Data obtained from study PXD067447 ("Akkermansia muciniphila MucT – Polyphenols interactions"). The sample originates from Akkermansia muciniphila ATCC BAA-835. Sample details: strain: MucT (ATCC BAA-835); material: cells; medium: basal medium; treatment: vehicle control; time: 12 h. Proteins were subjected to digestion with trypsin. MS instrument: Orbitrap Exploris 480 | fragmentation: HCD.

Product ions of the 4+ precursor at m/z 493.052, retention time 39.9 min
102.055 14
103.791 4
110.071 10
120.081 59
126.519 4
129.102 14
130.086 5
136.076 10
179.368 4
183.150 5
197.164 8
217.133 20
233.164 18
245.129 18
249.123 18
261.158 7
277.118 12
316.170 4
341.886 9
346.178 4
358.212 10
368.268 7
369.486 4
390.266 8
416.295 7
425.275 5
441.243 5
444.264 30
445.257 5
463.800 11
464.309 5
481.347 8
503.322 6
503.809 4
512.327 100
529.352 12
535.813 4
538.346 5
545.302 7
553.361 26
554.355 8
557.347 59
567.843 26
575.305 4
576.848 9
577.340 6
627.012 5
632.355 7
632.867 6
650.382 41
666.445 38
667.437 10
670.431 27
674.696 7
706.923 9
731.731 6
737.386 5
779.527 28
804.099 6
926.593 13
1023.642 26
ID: KMALILFEPFIIHRLK, 99%
PTMs: none; Formula: C96H157N23O19S; Share of listed intensity explained: 80%; Bond coverage: 10 of 15; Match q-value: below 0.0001; Source protein: DNA-directed RNA polymerase subunit beta' (rpoC, B2UQY1); Protein positions: 375-390; Organism: Akkermansia muciniphila; Precursor neutral mass: 1968.179 Da
Peaks accounted for: 102.055 = immonium E, 110.071 = immonium H, 120.081 = immonium F, 129.102 = y1-H2O, 130.086 = y1-NH3, 217.133 = int. PF-CO, 233.164 = int. LF-CO, 245.129 = int. PF, 249.123 = int. FE-CO, 261.158 = int. LF, 277.118 = int. FE, 316.170 = int. MAL, 341.886 = y8^3, 358.212 = int. PFI, 390.266 = y6^2, 416.295 = y3, 444.264 = b4, 463.800 = y7^2, 503.809 = y8-NH3^2, 512.327 = y8^2, 529.352 = a5, 553.361 = y4, 557.347 = b5, 567.843 = y9-H2O^2, 576.848 = y9^2, 650.382 = y10^2, 666.445 = y5, 670.431 = b6, 706.923 = y11^2, 779.527 = y6, 926.593 = y7, 1023.642 = y8